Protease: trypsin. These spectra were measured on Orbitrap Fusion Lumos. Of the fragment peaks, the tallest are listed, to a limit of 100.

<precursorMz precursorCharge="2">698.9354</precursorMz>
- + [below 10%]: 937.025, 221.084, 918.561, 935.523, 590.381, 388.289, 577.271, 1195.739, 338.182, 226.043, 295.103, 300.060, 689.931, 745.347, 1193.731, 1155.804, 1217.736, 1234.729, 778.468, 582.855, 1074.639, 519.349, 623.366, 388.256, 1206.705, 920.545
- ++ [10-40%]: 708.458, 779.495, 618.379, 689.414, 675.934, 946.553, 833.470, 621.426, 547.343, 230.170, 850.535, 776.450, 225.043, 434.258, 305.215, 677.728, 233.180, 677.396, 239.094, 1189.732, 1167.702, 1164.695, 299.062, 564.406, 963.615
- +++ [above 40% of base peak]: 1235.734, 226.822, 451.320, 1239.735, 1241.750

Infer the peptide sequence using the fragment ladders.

A precursor at m/z 698.9354 with charge 2+ means a neutral mass of 1395.856 Da.

The y-ion series, read from the C-terminus, with a start of 19.018 (water plus a proton):
y1 451.320: +432.302 = K(+304.21)
y2 564.406: +113.086 = L/I
y3 621.426: +57.020 = G
y4 708.458: +87.032 = S
y5 779.495: +71.037 = A
y6 850.535: +71.040 = A
y7 963.615: +113.080 = L/I
From the last y ion up to MH+: 433.25 = possibly E, after taking off the terminal +304.21

We read the b series from the N-terminus, starting from a proton (1.007):
b1 434.258: +433.251 = possibly E, after taking off the terminal +304.21
b2 547.343: +113.085 = L/I
b3 618.379: +71.036 = A
b4 689.414: +71.035 = A
b5 776.450: +87.036 = S
b6 833.470: +57.020 = G
b7 946.553: +113.083 = L/I
Last b ion to whole peptide (MH+, less water): 432.30 = K(+304.21)

What the steps support is <433.251>LAASGLK[TMTpro]; they leave the rest open. Read L as L or I.

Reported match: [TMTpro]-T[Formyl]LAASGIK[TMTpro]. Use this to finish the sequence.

Gap 433.251 -> [TMTpro]-T[Formyl] (433.250)
Its calculated mass is 1395.858 Da, and the precursor gives 1395.856.

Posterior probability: 0.90
Fragment ions: tag ion = 305.215, b1+ = 434.258, y1+ = 451.320, a2+ = 519.349, b2+ = 547.343, y2+ = 564.406, a3+ = 590.381, b3+ = 618.379, y3+ = 621.426, b4+ = 689.414, p-H2O++ = 689.931, y4+ = 708.458, b5+ = 776.450, y5+ = 779.495, b6+ = 833.470, y6+ = 850.535, a7+ = 918.561, b7+ = 946.553, y7+ = 963.615